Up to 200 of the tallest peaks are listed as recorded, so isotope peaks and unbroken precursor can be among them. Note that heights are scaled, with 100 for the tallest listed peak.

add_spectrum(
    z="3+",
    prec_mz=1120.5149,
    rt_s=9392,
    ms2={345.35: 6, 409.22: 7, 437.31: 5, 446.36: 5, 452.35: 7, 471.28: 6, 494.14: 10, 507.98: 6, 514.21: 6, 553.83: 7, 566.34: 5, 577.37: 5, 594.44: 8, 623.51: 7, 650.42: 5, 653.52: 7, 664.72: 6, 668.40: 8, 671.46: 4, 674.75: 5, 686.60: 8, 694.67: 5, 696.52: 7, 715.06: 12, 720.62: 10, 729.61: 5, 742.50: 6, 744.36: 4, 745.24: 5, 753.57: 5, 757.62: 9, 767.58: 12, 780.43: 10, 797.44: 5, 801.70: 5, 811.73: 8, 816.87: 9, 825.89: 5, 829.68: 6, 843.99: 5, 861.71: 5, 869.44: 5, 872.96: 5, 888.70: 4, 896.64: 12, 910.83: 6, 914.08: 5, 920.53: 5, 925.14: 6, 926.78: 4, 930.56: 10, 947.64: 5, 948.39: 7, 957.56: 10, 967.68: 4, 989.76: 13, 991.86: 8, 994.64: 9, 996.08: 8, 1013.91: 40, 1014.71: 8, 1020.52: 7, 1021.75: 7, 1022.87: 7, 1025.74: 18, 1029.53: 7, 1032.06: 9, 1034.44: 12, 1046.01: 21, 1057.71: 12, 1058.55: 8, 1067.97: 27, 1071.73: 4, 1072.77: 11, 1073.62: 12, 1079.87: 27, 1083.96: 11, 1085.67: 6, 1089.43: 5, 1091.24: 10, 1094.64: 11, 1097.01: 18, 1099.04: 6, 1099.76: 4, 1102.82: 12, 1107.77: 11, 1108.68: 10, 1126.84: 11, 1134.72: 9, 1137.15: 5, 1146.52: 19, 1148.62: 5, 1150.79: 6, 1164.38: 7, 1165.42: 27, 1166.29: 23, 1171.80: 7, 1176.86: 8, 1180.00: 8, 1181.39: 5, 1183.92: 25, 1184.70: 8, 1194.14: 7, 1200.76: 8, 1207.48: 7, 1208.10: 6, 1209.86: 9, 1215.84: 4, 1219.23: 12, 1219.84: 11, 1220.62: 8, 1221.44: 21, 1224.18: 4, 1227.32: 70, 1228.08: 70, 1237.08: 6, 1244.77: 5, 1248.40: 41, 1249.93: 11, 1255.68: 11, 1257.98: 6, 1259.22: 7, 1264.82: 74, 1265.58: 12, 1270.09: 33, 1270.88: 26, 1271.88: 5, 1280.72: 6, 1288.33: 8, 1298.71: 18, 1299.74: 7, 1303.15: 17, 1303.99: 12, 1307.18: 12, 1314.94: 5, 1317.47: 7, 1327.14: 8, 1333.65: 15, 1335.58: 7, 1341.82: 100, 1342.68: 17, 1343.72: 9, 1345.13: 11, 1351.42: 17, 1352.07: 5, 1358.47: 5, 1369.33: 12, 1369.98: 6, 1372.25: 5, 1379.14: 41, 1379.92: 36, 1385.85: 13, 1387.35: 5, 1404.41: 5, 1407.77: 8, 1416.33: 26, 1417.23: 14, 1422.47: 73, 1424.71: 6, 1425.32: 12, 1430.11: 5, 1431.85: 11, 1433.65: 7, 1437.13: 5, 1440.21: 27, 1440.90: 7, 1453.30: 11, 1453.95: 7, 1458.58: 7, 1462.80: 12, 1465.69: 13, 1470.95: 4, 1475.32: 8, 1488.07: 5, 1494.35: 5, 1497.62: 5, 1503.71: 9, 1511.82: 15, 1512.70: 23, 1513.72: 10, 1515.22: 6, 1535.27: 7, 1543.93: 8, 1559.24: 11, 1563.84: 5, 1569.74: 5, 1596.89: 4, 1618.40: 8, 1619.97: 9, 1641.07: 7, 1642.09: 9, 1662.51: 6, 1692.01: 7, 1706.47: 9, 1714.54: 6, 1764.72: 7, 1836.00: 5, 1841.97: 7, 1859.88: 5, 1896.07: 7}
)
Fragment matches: 437.31 y3 +VYR | 494.14 y4 +G | 767.58 y7 +ATT | 896.64 y8 +E | 1025.74 y9 +E | 1298.71 y11 +SW | 1013.91 y17++ | 957.56 b10 | 1465.69 b14 | 1511.82 b28++ | 930.56 b17-H2O++ | 1453.30 b27-H2O++ | 1299.74 y11 M+1
Call: ADIDLLTSGADFDMPEWLASWEEATTGVYR
Match probability: 90%
Elemental formula: C150H219N35O51S
Error: -3.3 ppm
Share of listed intensity explained: 8%
Cleavages seen: 10 of 29
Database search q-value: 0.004
Protein: Surfactin synthase subunit 3 (srfAC, Q08787)
Position in protein: 1210-1239
Species: Bacillus subtilis
Precursor neutral mass: 3358.523 Da

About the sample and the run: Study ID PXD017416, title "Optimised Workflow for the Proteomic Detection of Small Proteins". Sampled organism(s): Bacillus subtilis subsp. subtilis str. 168. The sample: strain: 168 trp+; material: cells; extract: trypsin digest; method: LTQ Orbitrap Elite, CID. Digestion enzyme: trypsin. Fragmentation was carried out by CID. Fragments were measured at unit resolution, so match them within 0.5 m/z.